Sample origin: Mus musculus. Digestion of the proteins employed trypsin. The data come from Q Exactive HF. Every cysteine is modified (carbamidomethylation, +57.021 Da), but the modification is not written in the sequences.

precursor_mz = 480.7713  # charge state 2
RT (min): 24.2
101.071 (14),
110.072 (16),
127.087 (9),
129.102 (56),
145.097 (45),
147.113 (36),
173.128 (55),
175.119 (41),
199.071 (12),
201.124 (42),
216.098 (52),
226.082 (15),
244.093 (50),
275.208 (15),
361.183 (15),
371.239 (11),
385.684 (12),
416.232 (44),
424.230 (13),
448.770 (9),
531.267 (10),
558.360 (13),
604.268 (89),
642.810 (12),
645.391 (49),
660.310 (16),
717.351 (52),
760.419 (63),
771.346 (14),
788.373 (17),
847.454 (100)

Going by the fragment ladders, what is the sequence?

For precursor m/z 480.7713 and charge 2+: neutral mass 959.528 Da.

y ions, from the C-terminus, starting at water plus a proton (19.018):
y1 147.113: +128.095 = K
y2 275.208: +128.095 = K
y(n) 558.360: +283.152 = a gap consistent with P + W
y(n) 645.391: +87.031 = S
y(n) 760.419: +115.028 = D
y(n) 847.454: +87.035 = S
Between the last y ion and the whole peptide (MH+): 113.08 = L/I

These steps get as far as LSDS[283.152]KK, leaving the gaps open. I and L are not distinguished.

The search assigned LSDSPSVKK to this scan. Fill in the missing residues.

The gap of 283.152 is PSV, calculated 283.153.
Its calculated mass is 959.529 Da, and the precursor gives 959.528.

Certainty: 0.99
Peak labels:
| m/z | ion |
|---|---|
| 147.113 | y1 +K |
| 275.208 | y2 +K |
| 558.360 | y5 +PSV |
| 645.391 | y6 +S |
| 760.419 | y7 +D |
| 847.454 | y8 +S |
| 424.230 | y8++ |
| 201.124 | b2 +LS |
| 129.102 | y1-H2O |
| 173.128 | a2 |